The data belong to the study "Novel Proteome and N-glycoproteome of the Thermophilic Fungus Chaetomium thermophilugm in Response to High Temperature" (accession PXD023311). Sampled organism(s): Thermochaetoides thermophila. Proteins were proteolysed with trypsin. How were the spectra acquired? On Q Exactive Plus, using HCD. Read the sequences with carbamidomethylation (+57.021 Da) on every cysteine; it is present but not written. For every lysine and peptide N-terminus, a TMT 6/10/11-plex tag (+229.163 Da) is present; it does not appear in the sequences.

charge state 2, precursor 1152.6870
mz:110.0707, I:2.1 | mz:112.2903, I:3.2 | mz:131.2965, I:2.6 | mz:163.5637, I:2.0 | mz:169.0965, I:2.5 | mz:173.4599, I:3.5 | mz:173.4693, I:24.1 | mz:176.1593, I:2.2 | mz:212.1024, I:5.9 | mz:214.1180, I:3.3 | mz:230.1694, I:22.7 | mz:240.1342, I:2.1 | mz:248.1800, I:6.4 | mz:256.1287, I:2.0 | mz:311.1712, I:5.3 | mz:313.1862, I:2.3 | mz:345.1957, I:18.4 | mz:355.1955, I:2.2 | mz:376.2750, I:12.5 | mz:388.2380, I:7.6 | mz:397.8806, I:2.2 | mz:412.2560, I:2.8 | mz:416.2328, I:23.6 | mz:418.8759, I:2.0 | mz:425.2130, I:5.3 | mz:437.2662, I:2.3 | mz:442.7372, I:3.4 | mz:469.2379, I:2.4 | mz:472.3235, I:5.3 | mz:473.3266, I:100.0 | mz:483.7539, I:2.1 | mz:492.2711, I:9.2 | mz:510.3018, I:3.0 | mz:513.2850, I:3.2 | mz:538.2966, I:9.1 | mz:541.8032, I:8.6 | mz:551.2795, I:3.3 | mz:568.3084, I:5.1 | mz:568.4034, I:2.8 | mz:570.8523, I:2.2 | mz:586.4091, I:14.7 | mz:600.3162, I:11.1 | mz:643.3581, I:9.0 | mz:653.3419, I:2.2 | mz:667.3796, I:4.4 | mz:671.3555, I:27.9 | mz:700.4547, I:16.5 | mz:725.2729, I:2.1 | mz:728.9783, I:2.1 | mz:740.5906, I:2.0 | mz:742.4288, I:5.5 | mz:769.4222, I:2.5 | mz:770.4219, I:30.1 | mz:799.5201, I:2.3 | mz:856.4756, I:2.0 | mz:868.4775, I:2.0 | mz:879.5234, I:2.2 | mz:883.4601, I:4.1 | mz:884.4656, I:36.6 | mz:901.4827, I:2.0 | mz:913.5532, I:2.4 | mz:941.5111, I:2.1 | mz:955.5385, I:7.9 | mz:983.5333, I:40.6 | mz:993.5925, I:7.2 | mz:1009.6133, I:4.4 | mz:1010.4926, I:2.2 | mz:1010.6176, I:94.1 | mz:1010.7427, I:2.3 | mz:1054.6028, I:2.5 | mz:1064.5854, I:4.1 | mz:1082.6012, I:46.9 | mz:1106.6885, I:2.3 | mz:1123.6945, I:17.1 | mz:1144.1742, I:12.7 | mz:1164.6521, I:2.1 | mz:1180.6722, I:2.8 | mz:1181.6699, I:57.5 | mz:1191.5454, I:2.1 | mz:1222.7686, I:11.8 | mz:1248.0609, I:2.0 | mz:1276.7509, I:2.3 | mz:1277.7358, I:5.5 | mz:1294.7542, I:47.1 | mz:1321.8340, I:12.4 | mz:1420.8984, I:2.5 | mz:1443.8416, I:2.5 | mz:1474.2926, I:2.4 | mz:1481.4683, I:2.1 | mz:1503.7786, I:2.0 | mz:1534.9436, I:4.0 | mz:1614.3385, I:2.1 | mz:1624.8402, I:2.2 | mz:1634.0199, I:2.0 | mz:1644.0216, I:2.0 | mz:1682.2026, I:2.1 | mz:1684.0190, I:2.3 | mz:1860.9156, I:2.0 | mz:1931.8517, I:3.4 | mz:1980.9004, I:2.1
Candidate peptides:
* DAPSAVNVVVIPNVNLPK (prob. 0.99)
Modifications: only the fixed ones
Share of listed intensity explained: 82%
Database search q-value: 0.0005
From protein: Uncharacterized protein (CTHT_0012320, G0S147)
Position in protein: 96-113
Protein's organism: Chaetomium thermophilum
Peak labels:
y(1)	376.2750
y(2)	473.3266
y(3)	586.4091
y(4)	700.4547
y(5)	799.5201
y(7)	1010.6176
y(8)	1123.6945
y(9)	1222.7686
y(10)	1321.8340
y(11)	1420.8984
y(12)	1534.9436
y(13)	1634.0199
b(1)	345.1957
b(2)	416.2328
b(3)	513.2850
b(4)	600.3162
b(5)	671.3555
b(6)	770.4219
b(7)	884.4656
b(8)	983.5333
b(9)	1082.6012
b(10)	1181.6699
b(11)	1294.7542
y(3)-H2O	568.4034
y(7)-NH3	993.5925
b(5)-H2O	653.3419
b(9)-H2O	1064.5854
b(10)-NH3	1164.6521
b(11)-H2O	1276.7509
b(11)-NH3	1277.7358
a(2)	388.2380
a(5)	643.3581
a(6)	742.4288
a(7)	856.4756
a(8)	955.5385
a(9)	1054.6028
precursor-NH3++	1144.1742
internal AP	169.0965
internal PN	212.1024
internal VN	214.1180
internal APS	256.1287
internal PNV	311.1712
internal VNV	313.1862
internal PSAV	355.1955
internal VNVV	412.2560
internal PNVN	425.2130
internal PSAVN	469.2379
internal PNVNL	538.2966
internal PSAVNV	568.3084
intact tag	230.1694